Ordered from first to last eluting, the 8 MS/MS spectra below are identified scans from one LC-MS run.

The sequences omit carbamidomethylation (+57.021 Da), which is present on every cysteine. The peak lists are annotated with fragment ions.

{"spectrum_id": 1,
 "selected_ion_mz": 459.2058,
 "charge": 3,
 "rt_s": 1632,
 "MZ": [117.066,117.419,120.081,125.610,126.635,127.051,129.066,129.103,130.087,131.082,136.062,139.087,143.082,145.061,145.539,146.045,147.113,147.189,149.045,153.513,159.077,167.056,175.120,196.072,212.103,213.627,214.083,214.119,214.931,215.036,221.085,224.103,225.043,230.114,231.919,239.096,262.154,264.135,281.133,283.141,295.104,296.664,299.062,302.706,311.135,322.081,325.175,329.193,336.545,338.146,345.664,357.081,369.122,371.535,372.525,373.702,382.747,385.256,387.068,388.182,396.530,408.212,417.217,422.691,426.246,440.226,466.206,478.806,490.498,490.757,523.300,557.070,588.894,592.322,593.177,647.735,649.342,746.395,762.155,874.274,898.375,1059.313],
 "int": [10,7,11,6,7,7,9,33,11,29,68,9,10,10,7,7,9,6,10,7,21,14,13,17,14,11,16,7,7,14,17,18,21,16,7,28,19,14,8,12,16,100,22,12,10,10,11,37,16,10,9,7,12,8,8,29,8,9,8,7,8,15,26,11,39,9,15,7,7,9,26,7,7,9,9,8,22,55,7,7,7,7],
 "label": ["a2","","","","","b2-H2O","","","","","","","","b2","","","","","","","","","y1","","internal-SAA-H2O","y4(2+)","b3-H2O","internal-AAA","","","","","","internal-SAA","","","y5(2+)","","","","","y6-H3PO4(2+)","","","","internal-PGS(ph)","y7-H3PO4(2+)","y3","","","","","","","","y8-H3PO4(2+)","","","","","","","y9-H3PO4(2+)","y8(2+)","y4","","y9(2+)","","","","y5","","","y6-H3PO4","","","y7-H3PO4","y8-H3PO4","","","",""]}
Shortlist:
1) GSSAAASPGS(ph)PPPGR 99%
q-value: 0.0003 | Protein match: Serine/threonine-protein kinase 32C (STK32C, Q86UX6) | Order not shown by the fragments: G1-S2, S3-A6, P8-S10, P13-G14

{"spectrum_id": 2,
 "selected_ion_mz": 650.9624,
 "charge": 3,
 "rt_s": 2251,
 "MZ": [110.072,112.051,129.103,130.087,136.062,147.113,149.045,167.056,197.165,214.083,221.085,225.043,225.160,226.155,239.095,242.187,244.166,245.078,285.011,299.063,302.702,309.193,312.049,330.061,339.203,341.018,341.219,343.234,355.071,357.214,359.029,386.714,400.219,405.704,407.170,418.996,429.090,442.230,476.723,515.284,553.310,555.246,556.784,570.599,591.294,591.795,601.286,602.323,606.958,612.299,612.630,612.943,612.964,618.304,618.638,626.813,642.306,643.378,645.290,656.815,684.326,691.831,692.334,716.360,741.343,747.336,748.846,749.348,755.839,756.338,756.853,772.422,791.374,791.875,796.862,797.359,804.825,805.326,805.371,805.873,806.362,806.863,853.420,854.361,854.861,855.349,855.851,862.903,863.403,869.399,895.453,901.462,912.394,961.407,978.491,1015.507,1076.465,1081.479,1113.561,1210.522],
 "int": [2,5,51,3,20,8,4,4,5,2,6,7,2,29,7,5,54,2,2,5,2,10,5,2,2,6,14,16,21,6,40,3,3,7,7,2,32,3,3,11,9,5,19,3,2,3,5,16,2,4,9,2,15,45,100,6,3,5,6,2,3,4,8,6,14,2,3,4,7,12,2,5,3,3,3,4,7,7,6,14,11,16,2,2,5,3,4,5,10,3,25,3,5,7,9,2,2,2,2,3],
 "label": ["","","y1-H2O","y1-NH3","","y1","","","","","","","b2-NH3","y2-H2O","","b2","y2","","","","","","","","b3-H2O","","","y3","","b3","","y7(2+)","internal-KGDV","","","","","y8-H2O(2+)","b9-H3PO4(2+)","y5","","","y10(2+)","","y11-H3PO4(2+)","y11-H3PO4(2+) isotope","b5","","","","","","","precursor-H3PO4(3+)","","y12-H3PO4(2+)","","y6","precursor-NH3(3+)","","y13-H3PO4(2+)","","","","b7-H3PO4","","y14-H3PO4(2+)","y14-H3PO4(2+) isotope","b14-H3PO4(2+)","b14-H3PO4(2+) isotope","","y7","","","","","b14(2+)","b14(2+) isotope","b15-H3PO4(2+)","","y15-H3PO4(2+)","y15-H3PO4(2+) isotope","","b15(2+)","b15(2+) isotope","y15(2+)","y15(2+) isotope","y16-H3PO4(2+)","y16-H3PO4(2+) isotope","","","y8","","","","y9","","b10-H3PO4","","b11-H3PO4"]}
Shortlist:
1) KLDEDAS(ph)PNEEKGDVPK 99%
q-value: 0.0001 | Protein match: Kinesin light chain 2 (KLC2, Q9H0B6) | Order not shown by the fragments: K1-L2, E4-D5, A6-S7, G13-D14

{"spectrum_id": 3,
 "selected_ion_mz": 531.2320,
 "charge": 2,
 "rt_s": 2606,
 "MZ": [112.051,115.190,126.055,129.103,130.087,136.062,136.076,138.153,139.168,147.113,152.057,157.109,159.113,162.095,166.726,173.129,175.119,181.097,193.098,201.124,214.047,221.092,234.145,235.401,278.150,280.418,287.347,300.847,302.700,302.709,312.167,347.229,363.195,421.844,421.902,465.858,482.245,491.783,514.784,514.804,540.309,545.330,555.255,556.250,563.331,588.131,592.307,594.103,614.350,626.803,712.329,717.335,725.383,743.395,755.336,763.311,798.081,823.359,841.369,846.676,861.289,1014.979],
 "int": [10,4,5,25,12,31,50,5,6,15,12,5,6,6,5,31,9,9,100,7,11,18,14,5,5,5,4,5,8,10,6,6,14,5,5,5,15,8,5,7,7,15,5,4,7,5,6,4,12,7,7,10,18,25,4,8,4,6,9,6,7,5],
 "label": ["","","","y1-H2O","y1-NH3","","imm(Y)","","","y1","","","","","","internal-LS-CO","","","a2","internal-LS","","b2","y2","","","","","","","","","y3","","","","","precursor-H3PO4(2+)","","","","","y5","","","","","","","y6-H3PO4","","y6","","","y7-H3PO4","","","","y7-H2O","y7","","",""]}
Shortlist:
1) GYES(ph)PTLSK 99%
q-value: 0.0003 | Protein match: Very large A-kinase anchor protein (CRYBG3, Q68DQ2) | Order not shown by the fragments: G1-Y2, P5-T6

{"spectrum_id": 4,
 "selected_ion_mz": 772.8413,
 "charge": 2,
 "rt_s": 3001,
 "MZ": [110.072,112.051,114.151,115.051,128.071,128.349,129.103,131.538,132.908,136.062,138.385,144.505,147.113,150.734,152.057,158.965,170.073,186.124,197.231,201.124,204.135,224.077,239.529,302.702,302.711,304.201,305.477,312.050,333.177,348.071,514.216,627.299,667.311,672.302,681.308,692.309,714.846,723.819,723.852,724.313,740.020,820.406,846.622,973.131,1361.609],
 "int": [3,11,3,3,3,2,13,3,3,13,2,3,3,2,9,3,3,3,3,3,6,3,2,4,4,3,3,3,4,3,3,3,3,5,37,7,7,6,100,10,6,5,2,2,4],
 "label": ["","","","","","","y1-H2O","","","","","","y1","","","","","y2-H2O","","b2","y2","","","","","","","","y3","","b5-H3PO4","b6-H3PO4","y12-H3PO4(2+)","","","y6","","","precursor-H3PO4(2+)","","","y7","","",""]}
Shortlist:
1) LST(ph)DDLKTEEEGK 90%
2) LS(ph)TDDLKTEEEGK 10%
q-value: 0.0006 | Protein match: Sodium channel regulatory subunit beta-2 (SCN2B, O60939) | Order not shown by the fragments: L1-S2, T3-L6, T8-E10

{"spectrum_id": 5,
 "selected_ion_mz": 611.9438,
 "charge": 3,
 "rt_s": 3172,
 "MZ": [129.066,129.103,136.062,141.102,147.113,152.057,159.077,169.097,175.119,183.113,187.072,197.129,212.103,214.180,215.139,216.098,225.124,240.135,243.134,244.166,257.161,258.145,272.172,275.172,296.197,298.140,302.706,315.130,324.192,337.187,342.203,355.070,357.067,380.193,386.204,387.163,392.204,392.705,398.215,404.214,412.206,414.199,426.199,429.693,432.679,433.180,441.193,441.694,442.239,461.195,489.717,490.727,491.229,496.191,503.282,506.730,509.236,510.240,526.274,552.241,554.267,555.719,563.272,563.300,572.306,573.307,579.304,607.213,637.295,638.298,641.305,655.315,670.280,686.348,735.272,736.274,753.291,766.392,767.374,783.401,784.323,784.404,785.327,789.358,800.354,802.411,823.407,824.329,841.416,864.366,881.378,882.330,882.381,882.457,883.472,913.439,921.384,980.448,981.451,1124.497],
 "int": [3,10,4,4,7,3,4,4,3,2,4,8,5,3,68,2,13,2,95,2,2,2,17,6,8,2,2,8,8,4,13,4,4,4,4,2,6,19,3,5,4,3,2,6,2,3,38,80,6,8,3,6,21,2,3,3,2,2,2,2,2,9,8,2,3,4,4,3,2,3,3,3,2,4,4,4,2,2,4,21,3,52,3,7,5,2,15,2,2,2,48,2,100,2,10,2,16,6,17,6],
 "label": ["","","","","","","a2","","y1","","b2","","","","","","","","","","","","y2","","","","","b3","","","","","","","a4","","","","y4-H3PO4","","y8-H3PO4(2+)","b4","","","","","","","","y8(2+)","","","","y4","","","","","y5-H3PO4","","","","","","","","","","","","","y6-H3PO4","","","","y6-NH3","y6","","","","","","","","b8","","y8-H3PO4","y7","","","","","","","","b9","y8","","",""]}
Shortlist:
1) GEQVSQNGLPAEQGS(ph)PR 90%
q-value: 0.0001 | Protein match: Spectrin beta chain, non-erythrocytic 1 (SPTBN1, Q01082) | Order not shown by the fragments: G1-E2, S5-G8, E12-Q13, G14-S15

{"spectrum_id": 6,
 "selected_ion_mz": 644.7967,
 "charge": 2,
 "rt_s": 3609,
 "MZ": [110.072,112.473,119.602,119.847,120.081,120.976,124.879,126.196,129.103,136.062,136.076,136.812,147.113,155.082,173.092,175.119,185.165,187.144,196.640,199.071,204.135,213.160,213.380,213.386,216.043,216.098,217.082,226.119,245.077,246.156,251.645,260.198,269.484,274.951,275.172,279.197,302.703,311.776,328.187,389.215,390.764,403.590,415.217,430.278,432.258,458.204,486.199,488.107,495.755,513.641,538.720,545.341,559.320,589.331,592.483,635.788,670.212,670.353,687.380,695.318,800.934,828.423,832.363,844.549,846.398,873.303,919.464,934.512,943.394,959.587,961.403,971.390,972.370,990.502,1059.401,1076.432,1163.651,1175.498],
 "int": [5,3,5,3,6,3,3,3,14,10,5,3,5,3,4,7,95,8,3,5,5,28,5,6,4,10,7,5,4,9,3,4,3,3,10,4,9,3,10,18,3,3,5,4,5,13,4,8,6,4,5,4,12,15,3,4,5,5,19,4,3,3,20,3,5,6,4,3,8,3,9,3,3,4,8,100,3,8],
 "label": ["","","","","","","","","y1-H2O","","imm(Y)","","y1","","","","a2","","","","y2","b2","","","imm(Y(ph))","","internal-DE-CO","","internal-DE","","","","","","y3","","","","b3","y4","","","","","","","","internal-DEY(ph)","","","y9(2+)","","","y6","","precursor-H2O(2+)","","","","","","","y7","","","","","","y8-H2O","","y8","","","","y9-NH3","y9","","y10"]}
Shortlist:
1) LVDEY(ph)SLNAGK 99%
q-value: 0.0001 | Protein match: Hexokinase-1 (HK1, P19367) | Order not shown by the fragments: S6-L7

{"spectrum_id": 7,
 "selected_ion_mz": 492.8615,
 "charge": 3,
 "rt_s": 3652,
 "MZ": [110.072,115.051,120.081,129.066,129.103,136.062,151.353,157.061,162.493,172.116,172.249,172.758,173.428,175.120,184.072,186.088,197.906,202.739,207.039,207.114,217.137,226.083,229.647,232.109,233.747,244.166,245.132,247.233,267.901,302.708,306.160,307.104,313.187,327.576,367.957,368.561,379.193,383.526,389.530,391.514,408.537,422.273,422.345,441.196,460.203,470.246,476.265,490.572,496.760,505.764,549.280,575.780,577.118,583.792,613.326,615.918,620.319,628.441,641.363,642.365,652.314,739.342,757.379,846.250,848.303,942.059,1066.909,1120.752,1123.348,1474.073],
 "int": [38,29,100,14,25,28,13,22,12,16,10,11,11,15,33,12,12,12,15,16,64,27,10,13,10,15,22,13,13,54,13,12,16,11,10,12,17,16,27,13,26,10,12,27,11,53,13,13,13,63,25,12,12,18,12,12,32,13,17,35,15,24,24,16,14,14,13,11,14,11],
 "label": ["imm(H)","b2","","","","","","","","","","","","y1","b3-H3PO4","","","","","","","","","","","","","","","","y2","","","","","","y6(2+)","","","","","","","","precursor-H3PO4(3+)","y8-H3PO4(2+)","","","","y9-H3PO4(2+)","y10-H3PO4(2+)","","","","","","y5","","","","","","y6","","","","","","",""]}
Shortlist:
1) GGS(ph)SAS(ph)LHNSLMR 95%
Protein match: Sodium/potassium/calcium exchanger 2 (SLC24A2, Q9UI40) | Order not shown by the fragments: S3-L7, N9-L11

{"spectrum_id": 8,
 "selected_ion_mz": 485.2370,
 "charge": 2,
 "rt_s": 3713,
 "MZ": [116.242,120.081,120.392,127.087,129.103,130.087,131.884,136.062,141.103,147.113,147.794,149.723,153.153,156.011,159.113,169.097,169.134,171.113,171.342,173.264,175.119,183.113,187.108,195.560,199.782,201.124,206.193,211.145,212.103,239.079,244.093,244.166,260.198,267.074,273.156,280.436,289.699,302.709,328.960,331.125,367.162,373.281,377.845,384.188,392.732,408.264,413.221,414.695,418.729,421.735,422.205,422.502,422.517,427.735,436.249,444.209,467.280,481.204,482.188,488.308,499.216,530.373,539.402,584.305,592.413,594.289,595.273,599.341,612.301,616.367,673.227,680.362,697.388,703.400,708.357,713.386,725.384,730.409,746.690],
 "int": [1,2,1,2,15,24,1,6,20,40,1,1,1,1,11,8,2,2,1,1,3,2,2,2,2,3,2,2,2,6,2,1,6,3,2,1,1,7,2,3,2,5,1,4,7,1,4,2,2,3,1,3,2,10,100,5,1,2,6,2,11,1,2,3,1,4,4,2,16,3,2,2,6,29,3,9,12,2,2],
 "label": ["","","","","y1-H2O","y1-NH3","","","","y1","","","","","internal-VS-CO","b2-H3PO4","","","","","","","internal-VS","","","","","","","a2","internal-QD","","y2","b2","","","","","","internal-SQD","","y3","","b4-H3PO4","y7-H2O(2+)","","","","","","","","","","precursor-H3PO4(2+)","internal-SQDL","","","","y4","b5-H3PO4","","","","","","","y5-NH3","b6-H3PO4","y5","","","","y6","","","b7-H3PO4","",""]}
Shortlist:
1) S(ph)VSQDLIK 99%
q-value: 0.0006 | Protein match: LIM and calponin homology domains-containing protein 1 (LIMCH1, Q9UPQ0) | Order not shown by the fragments: S1-V2

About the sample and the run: The sample comes from Homo sapiens. Postmortem brain regions affected in the limbic stage of Alzheimer's disease (Braak III-IV) were compared with control brains by global proteomics, acetylation stoichiometry and phosphoproteomics. The regions are total hippocampus, CA1, entorhinal cortex and perirhinal cortex. Only 7 runs are deposited here, all from Alzheimer's disease tissue, mostly phosphoproteome runs. Protease: trypsin. MS instrument: Q Exactive HF | fragmentation: HCD.